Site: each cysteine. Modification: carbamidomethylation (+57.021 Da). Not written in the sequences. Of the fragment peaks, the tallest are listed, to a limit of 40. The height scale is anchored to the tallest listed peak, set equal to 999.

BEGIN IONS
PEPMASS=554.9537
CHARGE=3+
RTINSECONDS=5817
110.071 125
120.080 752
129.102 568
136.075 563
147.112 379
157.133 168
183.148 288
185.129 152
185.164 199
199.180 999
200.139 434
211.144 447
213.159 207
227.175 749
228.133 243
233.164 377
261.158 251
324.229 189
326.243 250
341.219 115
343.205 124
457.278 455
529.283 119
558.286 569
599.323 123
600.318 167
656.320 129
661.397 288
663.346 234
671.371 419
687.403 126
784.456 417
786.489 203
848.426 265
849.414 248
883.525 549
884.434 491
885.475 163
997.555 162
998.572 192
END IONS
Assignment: M[Oxidation]GNLKDLASM[Oxidation]IPGVGK
Certainty: 60%
Precursor neutral mass: 1661.839 Da
Explained peaks: {"y1-H2O": 129.102, "y1": 147.112, "y5": 457.278}
Another precursor seems to contribute: LLVILPEANK (2+), giving b2 227.175, y2 261.158, b3 326.243, y5 558.286, y6 671.371, y7 784.456, y8 883.525

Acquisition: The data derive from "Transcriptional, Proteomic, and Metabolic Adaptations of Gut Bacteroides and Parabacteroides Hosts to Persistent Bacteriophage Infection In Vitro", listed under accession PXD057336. Digestion was done with trypsin. The measurements used Orbitrap Exploris 480 as the mass spectrometer and HCD for fragmentation.